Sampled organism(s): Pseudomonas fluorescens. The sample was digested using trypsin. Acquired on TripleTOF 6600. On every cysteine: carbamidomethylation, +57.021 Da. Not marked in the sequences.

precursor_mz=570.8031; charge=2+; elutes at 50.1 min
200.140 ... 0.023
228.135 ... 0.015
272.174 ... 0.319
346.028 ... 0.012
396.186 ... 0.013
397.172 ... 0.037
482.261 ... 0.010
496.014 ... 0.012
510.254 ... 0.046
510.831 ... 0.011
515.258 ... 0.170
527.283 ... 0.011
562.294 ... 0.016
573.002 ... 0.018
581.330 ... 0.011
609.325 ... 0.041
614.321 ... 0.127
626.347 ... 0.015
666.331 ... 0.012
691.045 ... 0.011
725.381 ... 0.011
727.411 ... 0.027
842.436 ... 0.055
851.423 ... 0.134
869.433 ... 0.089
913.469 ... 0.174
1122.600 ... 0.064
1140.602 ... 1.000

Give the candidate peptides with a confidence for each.
QVADLVGADPR (0.99)

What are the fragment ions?
- 200.140: a2
- 228.135: b2
- 272.174: y2
- 396.186: b4-H2O
- 397.172: b4-NH3
- 510.254: b5-NH3
- 515.258: y5
- 527.283: b5
- 562.294: precursor-NH3 2+
- 609.325: b6-NH3
- 614.321: y6
- 626.347: b6
- 727.411: y7
- 842.436: y8
- 851.423: b9-H2O
- 869.433: b9
- 913.469: y9
- 1140.602: precursor